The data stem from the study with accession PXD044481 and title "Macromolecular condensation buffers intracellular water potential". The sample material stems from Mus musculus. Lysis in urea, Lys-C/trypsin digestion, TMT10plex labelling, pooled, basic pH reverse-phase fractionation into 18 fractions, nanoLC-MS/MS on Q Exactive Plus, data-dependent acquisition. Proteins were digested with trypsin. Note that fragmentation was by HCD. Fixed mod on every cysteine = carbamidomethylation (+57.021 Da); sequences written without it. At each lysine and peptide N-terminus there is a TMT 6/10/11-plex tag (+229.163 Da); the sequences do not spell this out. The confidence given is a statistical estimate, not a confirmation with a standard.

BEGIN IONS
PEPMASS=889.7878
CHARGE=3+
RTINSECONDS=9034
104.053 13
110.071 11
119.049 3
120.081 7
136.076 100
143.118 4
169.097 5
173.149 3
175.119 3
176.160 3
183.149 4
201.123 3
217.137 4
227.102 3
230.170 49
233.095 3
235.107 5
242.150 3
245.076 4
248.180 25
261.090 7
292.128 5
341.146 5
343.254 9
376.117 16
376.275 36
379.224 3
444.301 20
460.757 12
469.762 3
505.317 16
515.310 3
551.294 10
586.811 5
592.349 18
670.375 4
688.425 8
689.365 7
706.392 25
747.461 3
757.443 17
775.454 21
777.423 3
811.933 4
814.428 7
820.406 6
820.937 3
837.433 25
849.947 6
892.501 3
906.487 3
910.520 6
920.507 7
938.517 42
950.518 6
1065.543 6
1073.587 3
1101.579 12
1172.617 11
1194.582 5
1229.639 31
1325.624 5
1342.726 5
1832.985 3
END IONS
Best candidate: ITPFSYYAGIMEDIMNSEK
Chance of being right: 0.99
Not ruled out: nothing close
Modified residues: only the fixed ones
Elemental formula: C115[13C]8H189N23[15N]2O36S2
Explained intensity: 79%
Cleavages seen: 17 of 18
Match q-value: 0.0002
From protein: Protein FAM91A1 (Fam91a1, Q3UVG3)
Residues: 92-110
Taxon: Mus musculus
Order not fixed by the main ion series: P3-F4
Fragment assignments: 136.076 imm Y | 230.170 tag ion | 938.517 b6+ | 376.275 y1+ | 1229.639 b9+ | 706.392 y4+ | 837.433 y5+ | 775.454 b5+ | 444.301 b2+ | 592.349 y3+ | 757.443 b5-H2O+ | 505.317 y2+ | 376.117 internal MED | 104.053 imm M | 1101.579 b7+ | 1172.617 b8+ | 343.254 b1+ | 688.425 b4+ | 120.081 imm F | 261.090 internal ME | 689.365 y4-NH3+ | 920.507 b6-H2O+ | 950.518 y6+ | 1065.543 y7+ | 910.520 a6+ | 820.406 y5-NH3+ | 1325.624 y9+ | 1194.582 y8+ | 1342.726 b10+ | 235.107 internal FS | 292.128 internal YAG | 245.076 internal ED | 233.095 internal ME-CO | 1073.587 a7+ | 242.150 internal AGI | 747.461 a5+